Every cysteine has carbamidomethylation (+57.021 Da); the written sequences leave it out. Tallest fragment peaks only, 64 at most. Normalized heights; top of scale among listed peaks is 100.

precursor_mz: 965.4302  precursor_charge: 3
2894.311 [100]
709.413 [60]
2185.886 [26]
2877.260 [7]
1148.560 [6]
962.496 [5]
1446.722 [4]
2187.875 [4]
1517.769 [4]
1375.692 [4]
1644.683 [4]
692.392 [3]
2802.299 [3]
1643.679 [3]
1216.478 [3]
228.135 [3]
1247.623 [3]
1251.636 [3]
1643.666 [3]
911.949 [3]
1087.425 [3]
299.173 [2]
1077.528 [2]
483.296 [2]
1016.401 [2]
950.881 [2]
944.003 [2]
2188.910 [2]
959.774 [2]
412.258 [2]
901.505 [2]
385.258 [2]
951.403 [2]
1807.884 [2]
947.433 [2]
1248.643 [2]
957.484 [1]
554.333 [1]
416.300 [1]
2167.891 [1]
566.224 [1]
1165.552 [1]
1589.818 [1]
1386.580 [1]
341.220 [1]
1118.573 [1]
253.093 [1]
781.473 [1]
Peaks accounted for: 566.22 = y4; 692.39 = b6-17; 709.41 = b6; 950.88 = y16^2; 959.77 = precursor-17^3; 1016.40 = y8; 1087.43 = y9; 1216.48 = y10; 1251.64 = b11; 1386.58 = y12; 1643.67 = y14; 1644.68 = y14 iso1; 1807.88 = b16; 2167.89 = y19-18; 2185.89 = y19; 2894.31 = precursor
Match: RRPAIDPTSPCPCGLEASYAECCAR (prob. 0.90)
Source protein: UPF0225 protein SRIMR7_00990 (SRIMR7_00990, A0ABY3YS08)
Taxon: Streptomyces rimosus
Order taken from the database: R1-D6, P7-S9, P10-C11, P12-C13, G14-L15, S18-E21, C22-R25

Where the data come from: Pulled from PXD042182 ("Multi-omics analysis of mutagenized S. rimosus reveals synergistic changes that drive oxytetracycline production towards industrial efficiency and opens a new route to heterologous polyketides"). Sample organism: Streptomyces rimosus subsp. rimosus. Conditions of this sample: material: cells. The digesting enzyme was trypsin. Acquired on Q Exactive HF. Fragment peaks have been charge-reduced to 1+ wherever their charge could be determined.